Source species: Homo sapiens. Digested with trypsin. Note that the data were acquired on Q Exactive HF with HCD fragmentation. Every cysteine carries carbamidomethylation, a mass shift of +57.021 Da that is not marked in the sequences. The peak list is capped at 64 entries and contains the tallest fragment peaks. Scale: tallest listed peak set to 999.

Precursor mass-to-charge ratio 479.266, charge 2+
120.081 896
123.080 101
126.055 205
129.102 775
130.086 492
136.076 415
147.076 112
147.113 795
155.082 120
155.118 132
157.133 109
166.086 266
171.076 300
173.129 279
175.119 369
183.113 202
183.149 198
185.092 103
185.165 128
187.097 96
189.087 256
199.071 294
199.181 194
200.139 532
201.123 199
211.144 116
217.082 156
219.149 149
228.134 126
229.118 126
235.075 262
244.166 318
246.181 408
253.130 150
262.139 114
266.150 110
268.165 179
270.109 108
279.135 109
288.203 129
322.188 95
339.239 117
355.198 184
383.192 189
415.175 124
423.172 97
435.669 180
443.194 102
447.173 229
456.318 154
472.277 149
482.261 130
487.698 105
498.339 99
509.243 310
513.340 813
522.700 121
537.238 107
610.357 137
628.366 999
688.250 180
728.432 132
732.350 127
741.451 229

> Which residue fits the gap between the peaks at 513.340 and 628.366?
Gap: 115.026 | Match: aspartate (D) | Residue mass: 115.027

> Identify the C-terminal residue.
Lysine, K.

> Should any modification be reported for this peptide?
Negative.

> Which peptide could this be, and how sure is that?
ESLDGPIVK
How sure: 99%
Other possibilities: none

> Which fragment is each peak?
{"y1-18": 129.10, "y1-17": 130.09, "y1": 147.11, "a2": 189.09, "b2-18": 199.07, "b2": 217.08, "y2": 246.18, "int. GPI": 268.17, "int. DGP": 270.11, "int. LDGP": 383.19, "y4": 456.32, "y5": 513.34, "y6-18": 610.36, "y6": 628.37, "y7": 741.45}

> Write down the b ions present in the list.
b2.

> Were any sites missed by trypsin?
No, none.